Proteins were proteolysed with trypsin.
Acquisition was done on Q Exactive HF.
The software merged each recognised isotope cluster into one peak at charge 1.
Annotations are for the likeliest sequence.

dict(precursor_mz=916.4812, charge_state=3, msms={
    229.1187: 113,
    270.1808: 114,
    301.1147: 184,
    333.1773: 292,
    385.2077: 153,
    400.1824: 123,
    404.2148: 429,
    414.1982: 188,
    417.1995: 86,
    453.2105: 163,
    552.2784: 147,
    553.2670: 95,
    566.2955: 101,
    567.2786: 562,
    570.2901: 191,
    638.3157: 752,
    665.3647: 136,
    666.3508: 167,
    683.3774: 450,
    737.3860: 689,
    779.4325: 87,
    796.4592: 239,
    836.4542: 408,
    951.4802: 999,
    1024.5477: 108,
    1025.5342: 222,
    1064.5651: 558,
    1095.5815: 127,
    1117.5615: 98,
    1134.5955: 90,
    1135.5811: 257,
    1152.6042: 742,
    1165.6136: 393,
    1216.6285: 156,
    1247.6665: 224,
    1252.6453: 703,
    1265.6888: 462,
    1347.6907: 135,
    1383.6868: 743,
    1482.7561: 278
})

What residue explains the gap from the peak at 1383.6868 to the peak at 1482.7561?
Delta = 99.0693; match: valine (V) (residue mass 99.0684).

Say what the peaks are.
229.1187 b2 | 270.1808 internal VGI | 301.1147 internal DGQ | 333.1773 y3 | 385.2077 internal DVVA | 400.1824 internal DGQV | 404.2148 y4 | 414.1982 b4 | 417.1995 internal STLD | 552.2784 b6-H2O | 553.2670 b6-NH3 | 567.2786 y5 | 570.2901 b6 | 638.3157 y6 | 665.3647 b7-H2O | 666.3508 b7-NH3 | 683.3774 b7 | 737.3860 y7 | 779.4325 b8-NH3 | 796.4592 b8 | 836.4542 y8 | 951.4802 y9 | 1024.5477 b11 | 1064.5651 y10 | 1095.5815 b12 | 1134.5955 b13-H2O | 1135.5811 b13-NH3 | 1152.6042 b13 | 1165.6136 y11 | 1252.6453 y12 | 1265.6888 b14 | 1383.6868 y13 | 1482.7561 y14

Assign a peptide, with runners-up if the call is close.
  LDGQVGIIGNGAGLVMSTLDVVAYAGEK - firm

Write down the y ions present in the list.
y3, y4, y5, y6, y7, y8, y9, y10, y11, y12, y13 and y14.

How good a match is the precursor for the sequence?
Error +0.2 ppm vs. calculated m/z 916.4810.